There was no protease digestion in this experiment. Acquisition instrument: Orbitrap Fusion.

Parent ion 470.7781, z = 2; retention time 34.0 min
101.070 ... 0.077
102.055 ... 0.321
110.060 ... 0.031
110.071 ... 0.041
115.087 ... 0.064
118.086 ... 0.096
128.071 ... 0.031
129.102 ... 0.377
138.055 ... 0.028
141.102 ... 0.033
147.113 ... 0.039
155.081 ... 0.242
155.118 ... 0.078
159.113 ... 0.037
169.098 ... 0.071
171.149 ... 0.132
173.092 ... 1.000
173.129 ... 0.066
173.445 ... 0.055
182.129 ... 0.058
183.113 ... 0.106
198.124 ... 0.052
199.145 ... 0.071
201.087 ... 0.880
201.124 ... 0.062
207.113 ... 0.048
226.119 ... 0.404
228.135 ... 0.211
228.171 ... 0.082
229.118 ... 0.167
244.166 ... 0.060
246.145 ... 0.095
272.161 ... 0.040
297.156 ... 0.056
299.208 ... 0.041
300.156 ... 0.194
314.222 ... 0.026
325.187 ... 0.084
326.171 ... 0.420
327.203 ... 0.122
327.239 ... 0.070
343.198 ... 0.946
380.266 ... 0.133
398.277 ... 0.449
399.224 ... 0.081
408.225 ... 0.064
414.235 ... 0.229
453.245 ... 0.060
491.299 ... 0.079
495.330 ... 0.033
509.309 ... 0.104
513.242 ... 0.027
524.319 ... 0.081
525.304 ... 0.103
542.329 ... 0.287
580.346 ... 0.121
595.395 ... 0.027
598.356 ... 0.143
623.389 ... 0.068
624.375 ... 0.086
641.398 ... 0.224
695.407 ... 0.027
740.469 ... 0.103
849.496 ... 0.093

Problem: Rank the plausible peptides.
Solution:
  AEVVKAPQV | 0.99

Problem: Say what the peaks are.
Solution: 101.07: immonium Q, 102.06: immonium E, 118.09: y1, 141.10: int(AP-CO), 169.10: int(AP), 171.15: int(VV-CO), 173.09: a2, 198.12: int(PQ-CO), 199.15: int(VV), 201.09: b2, 226.12: int(PQ), 228.14: y2-H2O, 228.17: int(VK), 229.12: y2-NH3, 246.15: y2, 272.16: a3, 297.16: int(APQ), 299.21: int(VKA), 300.16: b3, 325.19: y3-H2O, 326.17: y3-NH3, 327.24: int(VVK), 343.20: y3, 398.28: int(VVKA), 399.22: b4, 414.24: y4, 509.31: b5-H2O, 525.30: y5-NH3, 542.33: y5, 580.35: b6-H2O, 598.36: b6, 624.38: y6-NH3, 641.40: y6, 695.41: b7, 740.47: y7

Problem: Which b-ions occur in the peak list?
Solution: b2, b3, b4, b6 and b7.

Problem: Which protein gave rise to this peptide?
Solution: H/ACA ribonucleoprotein complex subunit DKC1 (DKC1, O60832), residues 429 to 437.

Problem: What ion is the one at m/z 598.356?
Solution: The ion b6 gives the peak at m/z 598.356; it corresponds to the first 6 residues (AEVVKA), charge 1+.